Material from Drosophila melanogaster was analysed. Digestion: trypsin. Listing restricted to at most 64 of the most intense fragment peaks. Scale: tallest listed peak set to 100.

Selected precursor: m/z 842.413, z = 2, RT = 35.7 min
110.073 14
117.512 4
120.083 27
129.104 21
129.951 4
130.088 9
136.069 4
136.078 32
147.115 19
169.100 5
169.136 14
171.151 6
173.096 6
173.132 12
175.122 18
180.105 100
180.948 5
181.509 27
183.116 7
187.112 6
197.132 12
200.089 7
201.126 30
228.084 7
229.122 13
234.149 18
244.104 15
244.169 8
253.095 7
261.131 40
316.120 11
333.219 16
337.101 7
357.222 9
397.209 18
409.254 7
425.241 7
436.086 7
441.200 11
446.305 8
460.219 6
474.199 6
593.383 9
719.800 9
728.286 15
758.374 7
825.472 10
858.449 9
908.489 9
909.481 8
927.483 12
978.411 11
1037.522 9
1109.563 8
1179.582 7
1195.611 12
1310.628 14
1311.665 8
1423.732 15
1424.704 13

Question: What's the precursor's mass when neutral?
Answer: First m/z − 1.00728, then × 2: 1682.811 Da.

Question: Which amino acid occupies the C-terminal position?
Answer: Residue: lysine (K).

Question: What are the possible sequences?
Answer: LM[+15.9949]LDSAEDAEFIVSK (99%)

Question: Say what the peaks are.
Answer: F immonium (120.08), y1-H2O (129.10), y1-NH3 (130.09), y1 (147.12), b2-CH4SO (197.13), y2 (234.15), b2 (261.13), internal-AED (316.12), y3 (333.22), y4 (446.31), y8 (908.49), y11 (1195.61), y12 (1310.63)

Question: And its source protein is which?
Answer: Probable 26S proteasome non-ATPase regulatory subunit 3 (Rpn3, P25161), residues 387 to 401.

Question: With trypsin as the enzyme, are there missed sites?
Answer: No missed sites.

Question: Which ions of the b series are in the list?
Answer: b2.

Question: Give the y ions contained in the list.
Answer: y1, y2, y3, y4, y8, y11 and y12.